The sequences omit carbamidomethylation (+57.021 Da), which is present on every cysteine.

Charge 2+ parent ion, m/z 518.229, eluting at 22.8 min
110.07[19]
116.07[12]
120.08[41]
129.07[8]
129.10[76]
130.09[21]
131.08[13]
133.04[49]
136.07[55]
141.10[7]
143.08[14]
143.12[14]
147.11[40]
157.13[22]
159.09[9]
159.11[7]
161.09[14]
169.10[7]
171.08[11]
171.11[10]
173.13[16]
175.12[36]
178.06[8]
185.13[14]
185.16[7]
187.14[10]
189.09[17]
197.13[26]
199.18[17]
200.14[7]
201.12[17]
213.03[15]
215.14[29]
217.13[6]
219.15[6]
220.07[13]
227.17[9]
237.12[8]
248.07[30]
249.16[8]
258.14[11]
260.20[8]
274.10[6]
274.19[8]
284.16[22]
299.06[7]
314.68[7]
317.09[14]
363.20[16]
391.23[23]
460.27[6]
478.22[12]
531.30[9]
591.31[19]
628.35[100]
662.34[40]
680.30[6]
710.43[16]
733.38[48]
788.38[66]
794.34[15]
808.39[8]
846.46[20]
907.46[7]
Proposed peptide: SCCPAWVR - high
Modified residues: only the fixed ones
Calculated mass: 1034.4426 Da
Share of listed intensity explained: 27%
Cleavages seen: 6 of 7
Specificity: one end was not made by the enzyme
Residues whose order the peaks leave open: S1-C2
Peak annotations: 175.12 = y1 | 274.19 = y2 | 460.27 = y3 | 531.30 = y4 | 628.35 = y5 | 314.68 = y5(2+) | 788.38 = y6 | 248.07 = b2 | 220.07 = a2 | 133.04 = immonium C(cam) | 159.09 = immonium W

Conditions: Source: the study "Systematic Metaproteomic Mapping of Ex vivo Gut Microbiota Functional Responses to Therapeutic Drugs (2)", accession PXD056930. Recorded for this sample: organism: human gut metagenome; material: feces (ex vivo cultured gut microbiota). The digesting enzyme was trypsin. Instrument = Orbitrap Exploris 480; fragmentation = HCD.